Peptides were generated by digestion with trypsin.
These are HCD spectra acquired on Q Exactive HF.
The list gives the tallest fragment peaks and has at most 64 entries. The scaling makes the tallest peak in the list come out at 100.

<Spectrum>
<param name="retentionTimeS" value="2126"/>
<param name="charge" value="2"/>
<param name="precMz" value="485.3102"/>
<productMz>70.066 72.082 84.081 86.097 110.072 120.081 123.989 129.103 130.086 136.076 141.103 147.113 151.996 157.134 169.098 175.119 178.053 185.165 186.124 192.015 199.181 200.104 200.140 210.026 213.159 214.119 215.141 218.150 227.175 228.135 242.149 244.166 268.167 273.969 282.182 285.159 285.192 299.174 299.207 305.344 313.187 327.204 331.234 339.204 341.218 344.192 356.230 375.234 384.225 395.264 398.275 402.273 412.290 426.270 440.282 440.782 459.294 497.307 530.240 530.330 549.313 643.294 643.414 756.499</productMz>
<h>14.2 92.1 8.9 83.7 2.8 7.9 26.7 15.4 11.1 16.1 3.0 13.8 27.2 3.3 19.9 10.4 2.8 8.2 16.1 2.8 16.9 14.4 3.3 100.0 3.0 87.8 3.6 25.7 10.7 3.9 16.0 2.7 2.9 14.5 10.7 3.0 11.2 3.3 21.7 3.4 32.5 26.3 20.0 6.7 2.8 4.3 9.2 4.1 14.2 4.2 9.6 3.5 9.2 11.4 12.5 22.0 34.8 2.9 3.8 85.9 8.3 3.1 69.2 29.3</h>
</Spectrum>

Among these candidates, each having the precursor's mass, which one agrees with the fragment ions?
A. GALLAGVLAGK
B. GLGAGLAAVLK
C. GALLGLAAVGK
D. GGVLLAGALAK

D: GGVLLAGALAK.

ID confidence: 99%
Fragment ions: 72.082 Imm-V; 84.081 Imm-K-NH3; 86.097 Imm-L/I; 129.103 y1-H2O; 130.086 y1-NH3; 147.113 y1; 185.165 int(VL-CO); 186.124 a3; 199.181 int(LL-CO); 200.104 int(AGA); 200.140 y2-H2O; 213.159 int(VL); 214.119 b3; 218.150 y2; 227.175 int(LL); 242.149 int(LAG); 299.207 a4; 313.187 int(LAGA); 327.204 b4; 331.234 y3; 402.273 y4; 459.294 y5; 530.330 y6; 643.414 y7; 756.499 y8